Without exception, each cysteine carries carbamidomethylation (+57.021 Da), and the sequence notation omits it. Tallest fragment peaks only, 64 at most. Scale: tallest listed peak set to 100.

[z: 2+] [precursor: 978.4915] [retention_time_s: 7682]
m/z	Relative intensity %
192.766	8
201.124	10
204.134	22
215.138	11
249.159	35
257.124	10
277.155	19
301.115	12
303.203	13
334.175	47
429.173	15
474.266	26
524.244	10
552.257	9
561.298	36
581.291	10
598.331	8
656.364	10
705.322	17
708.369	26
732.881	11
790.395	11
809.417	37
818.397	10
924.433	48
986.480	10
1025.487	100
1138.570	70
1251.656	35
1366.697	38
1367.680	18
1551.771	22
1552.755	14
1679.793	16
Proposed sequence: no reliable match
Precursor neutral mass: 1954.968 Da

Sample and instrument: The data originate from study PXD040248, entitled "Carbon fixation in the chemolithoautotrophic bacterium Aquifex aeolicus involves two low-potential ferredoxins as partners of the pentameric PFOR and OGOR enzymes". Sample source (organism): Aquifex aeolicus. Digestion was done with trypsin. Mass spectrometer Q Exactive, fragmentation HCD.